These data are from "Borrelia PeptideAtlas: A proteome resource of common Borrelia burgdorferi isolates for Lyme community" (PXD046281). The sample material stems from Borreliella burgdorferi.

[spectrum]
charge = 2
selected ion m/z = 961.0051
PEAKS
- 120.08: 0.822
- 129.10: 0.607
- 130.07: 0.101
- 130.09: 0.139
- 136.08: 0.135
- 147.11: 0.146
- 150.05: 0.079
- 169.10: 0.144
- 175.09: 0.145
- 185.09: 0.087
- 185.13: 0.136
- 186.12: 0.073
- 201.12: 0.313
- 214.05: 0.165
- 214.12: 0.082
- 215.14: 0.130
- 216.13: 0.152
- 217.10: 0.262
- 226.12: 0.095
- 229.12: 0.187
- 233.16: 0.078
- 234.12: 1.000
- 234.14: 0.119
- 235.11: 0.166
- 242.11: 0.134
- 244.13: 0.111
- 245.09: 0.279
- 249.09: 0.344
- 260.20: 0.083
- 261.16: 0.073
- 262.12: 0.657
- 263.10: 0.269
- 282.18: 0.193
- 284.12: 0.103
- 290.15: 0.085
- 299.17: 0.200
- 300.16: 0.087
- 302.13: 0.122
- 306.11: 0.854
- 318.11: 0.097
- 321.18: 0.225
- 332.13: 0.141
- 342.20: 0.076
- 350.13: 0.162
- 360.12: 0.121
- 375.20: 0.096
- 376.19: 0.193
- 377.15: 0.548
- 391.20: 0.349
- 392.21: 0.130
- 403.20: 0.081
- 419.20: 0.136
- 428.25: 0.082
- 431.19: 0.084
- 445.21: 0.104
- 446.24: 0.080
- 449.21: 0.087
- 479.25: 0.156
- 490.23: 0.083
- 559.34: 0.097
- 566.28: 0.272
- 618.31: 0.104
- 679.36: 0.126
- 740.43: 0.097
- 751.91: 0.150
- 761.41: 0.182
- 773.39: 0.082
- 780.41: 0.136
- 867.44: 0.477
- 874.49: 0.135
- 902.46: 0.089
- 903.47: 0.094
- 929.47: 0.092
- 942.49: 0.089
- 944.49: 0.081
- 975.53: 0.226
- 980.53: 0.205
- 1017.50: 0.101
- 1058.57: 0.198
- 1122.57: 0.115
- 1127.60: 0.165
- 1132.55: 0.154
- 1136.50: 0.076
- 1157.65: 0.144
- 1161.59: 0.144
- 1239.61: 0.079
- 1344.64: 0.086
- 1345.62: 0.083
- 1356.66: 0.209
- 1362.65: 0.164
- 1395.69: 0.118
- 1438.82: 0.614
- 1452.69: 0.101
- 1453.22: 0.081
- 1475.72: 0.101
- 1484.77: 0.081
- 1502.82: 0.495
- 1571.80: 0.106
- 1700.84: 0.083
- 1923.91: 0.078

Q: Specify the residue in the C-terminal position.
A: Lysine, K.

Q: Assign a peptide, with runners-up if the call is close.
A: TM[Oxidation]GLPALVM[Oxidation]TLSDIDALK
Reliability: near certain

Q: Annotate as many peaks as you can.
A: y1 147.11, y2 260.20, y5 559.34, y7 761.41, y8 874.49, y9 975.53, y10 1122.57, y14 1502.82, y14^2 751.91, b2 249.09, b3 306.11, b4 419.20, y1-H2O 129.10, y1-NH3 130.09, y4-H2O 428.25, y10-CH4SO 1058.57, y11-CH4SO 1157.65, y14-CH4SO 1438.82, b2-CH4SO 185.09, b3-CH4SO 242.11, a4 391.20, int. LPA 282.18, int. IDA 300.16, int. M[Oxidation]TLS 449.21

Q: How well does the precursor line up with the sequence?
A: The error is +0.4 ppm, given a calculated m/z of 961.0047.

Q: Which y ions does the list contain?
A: y1, y2, y5, y7, y8, y9, y10 and y14.